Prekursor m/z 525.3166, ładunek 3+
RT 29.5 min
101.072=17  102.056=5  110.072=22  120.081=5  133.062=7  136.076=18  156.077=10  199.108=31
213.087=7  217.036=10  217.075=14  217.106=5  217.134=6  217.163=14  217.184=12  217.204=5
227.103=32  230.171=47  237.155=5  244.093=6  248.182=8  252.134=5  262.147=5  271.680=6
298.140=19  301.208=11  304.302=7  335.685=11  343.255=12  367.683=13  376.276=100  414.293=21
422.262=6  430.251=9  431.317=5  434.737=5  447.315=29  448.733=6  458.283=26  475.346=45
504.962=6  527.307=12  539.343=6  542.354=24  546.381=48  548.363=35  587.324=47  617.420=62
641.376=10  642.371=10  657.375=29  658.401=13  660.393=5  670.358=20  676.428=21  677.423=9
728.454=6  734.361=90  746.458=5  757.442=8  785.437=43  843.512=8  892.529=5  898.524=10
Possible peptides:
#1 (+229.16)-ALQDQIQTAK(+229.16) (99%)
Error: +2.5 ppm | Protein: GRIP1 associated protein 1 (Gripap1, A0A8I5ZSM8) | Protein positions: 261-270
Ion assignments: 101.072 (imm Q), 230.171 (whole tag), 301.208 (b1), 376.276 (y1), 414.293 (b2), 447.315 (y2), 542.354 (b3), 548.363 (y3), 657.375 (b4), 676.428 (y4), 757.442 (a5), 785.437 (b5), 898.524 (b6)

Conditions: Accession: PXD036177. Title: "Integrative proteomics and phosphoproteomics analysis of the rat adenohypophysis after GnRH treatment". The material is from Rattus norvegicus. Conditions of this sample: material: adenohypophysis; multiplexed conditions: negative control and GnRH (gonadorelin) treated. The protease here was trypsin. Acquisition: HCD on Q Exactive HF.